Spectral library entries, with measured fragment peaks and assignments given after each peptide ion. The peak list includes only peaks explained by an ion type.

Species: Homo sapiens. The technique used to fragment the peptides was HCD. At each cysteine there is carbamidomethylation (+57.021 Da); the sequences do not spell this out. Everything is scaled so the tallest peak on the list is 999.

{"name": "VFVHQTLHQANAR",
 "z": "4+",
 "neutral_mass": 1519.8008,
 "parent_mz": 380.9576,
 "mz": [120.081, 158.092, 175.119, 219.149, 237.134, 246.156, 247.144, 266.125, 343.172, 348.680, 360.199, 367.172, 384.202, 392.539, 431.235, 480.256, 510.770, 511.263, 519.775, 542.267, 559.294, 588.304, 696.353, 809.437, 910.484, 1038.543],
 "intensity": [750, 82, 348, 684, 237, 90, 98, 407, 102, 369, 249, 156, 169, 522, 797, 250, 251, 396, 114, 212, 999, 285, 440, 180, 360, 179],
 "ann": ["F immonium", "y1-NH3", "y1", "a2", "internal VH", "y2", "b2", "internal HQ", "y3-NH3", "y6++", "y3", "internal HQT", "internal FVH", "y10+++", "y4", "internal HQTL", "y9-H2O++", "y9-NH3++", "y9++", "y5-NH3", "y5", "y10++", "y6", "y7", "y8", "y9"]}
How sure: very strong

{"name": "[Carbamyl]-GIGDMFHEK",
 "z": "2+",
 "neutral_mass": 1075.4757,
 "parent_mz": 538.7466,
 "mz": [101.035, 104.053, 110.071, 120.081, 129.102, 130.086, 143.118, 147.113, 171.113, 186.124, 214.118, 239.113, 249.098, 257.139, 258.145, 267.109, 271.140, 276.155, 285.134, 304.096, 346.165, 386.167, 395.204, 403.679, 413.214, 414.177, 416.174, 432.189, 451.164, 488.729, 531.202, 542.269, 545.217, 560.282, 673.313, 691.323, 806.351, 845.362, 863.372],
 "intensity": [78, 95, 411, 98, 83, 84, 735, 94, 159, 123, 196, 40, 41, 30, 157, 291, 56, 134, 132, 69, 53, 66, 48, 29, 514, 97, 103, 70, 29, 23, 53, 22, 72, 236, 26, 310, 154, 101, 999],
 "ann": ["b1", "M immonium", "H immonium", "F immonium", "y1-H2O", "y1-NH3", "internal IG-CO", "y1", "internal IG", "a2", "b2", "internal HE-CO", "internal HE-H2O", "internal FH-CO", "y2-H2O", "internal HE", "b3", "y2", "internal FH", "internal GDM", "y5++", "b4", "y3-H2O", "y6++", "y3", "internal FHE", "internal MFH", "y7++", "internal GDMF", "y8++", "internal DMFH", "y4-H2O", "internal MFHE", "y4", "y5-H2O", "y5", "y6", "y7-H2O", "y7"]}
How sure: very strong

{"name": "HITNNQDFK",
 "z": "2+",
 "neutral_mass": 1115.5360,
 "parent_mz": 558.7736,
 "mz": [110.071, 120.081, 129.102, 130.086, 147.112, 216.098, 223.155, 243.108, 251.150, 276.169, 294.180, 409.206, 537.260, 580.284, 651.316, 765.360, 806.355, 823.373, 849.368, 866.398, 979.481],
 "intensity": [565, 109, 159, 110, 175, 31, 999, 24, 459, 38, 296, 46, 39, 31, 44, 40, 46, 114, 50, 662, 202],
 "ann": ["H immonium", "F immonium", "y1-H2O", "y1-NH3", "y1", "internal TN", "a2", "internal NQ", "b2", "y2-H2O", "y2", "y3", "y4", "b5", "y5", "y6", "b7-NH3", "b7", "y7-NH3", "y7", "y8"]}
How sure: very strong

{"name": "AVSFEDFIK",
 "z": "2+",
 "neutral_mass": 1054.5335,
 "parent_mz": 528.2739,
 "mz": [120.081, 129.103, 130.087, 143.118, 147.113, 159.113, 171.113, 187.109, 207.113, 235.109, 240.133, 245.076, 258.145, 260.196, 263.103, 346.138, 364.151, 392.144, 407.267, 479.181, 522.294, 633.327, 651.335, 798.397, 885.436],
 "intensity": [90, 43, 48, 999, 71, 12, 290, 12, 226, 88, 10, 15, 19, 59, 20, 15, 14, 100, 97, 47, 95, 15, 188, 96, 410],
 "ann": ["F immonium", "y1-H2O", "y1-NH3", "a2", "y1", "internal VS-CO", "b2", "internal VS", "internal SF-CO", "internal SF", "b3-H2O", "internal ED", "b3", "y2", "internal DF", "internal SFE-H2O", "internal SFE", "internal FED", "y3", "internal SFED", "y4", "y5-H2O", "y5", "y6", "y7"]}
How sure: very strong

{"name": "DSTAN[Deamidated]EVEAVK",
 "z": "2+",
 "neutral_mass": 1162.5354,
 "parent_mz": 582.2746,
 "mz": [84.045, 84.081, 88.040, 102.055, 129.102, 130.087, 145.097, 147.113, 155.082, 171.076, 173.092, 175.071, 185.056, 189.087, 201.087, 201.124, 203.066, 217.082, 229.119, 245.077, 246.181, 286.103, 300.155, 304.115, 317.218, 344.145, 357.140, 430.722, 446.261, 472.240, 473.187, 545.327, 674.373, 772.372, 789.399, 860.437, 961.484],
 "intensity": [277, 110, 75, 135, 170, 85, 213, 195, 124, 61, 200, 260, 66, 55, 55, 100, 174, 112, 94, 47, 77, 579, 42, 85, 139, 25, 83, 47, 142, 148, 45, 196, 143, 43, 999, 630, 167],
 "ann": ["E-H2O immonium", "K-NH3 immonium", "a1", "E immonium", "y1-H2O", "y1-NH3", "internal TA-CO", "y1", "internal TA-H2O", "internal ST-H2O", "internal TA", "a2", "b2-H2O", "internal ST", "internal EA", "internal EV-CO", "b2", "internal N[Deamidated]E-CO", "internal EV", "internal N[Deamidated]E", "y2", "b3-H2O", "internal VEA", "b3", "y3", "internal N[Deamidated]EV", "b4-H2O", "y8++", "y4", "y9-H2O++", "internal N[Deamidated]EVE", "y5", "y6", "y7-NH3", "y7", "y8", "y9"]}
How sure: very strong

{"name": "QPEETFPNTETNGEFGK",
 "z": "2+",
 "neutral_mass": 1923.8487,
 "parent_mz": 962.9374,
 "mz": [120.081, 129.102, 130.087, 147.113, 204.135, 208.109, 209.093, 212.103, 241.082, 259.093, 337.152, 338.136, 342.132, 351.204, 360.142, 466.194, 467.180, 537.267, 567.242, 568.229, 597.277, 651.304, 670.815, 714.306, 752.360, 881.401, 953.931, 982.445, 1155.491, 1175.526, 1176.527, 1193.549, 1340.630, 1441.657, 1556.637, 1699.727],
 "intensity": [39, 22, 18, 16, 134, 89, 30, 28, 50, 107, 25, 182, 210, 176, 35, 34, 96, 39, 28, 195, 96, 40, 35, 131, 146, 80, 936, 39, 43, 38, 138, 999, 158, 98, 46, 34],
 "ann": ["F immonium", "y1-H2O", "y1-NH3", "y1", "y2", "b2-H2O", "b2-NH3", "internal PN", "internal EE-H2O", "internal EE", "b3-H2O", "b3-NH3", "internal EET-H2O", "y3", "internal EET", "b4-H2O", "b4-NH3", "y5", "b5-H2O", "b5-NH3", "y11++", "y6", "y12++", "b6-H2O", "y7", "y8", "precursor-H2O++", "y9", "b10-H2O", "y11-H2O", "y11-NH3", "y11", "y12", "y13", "b14-H2O", "y15"]}
How sure: very strong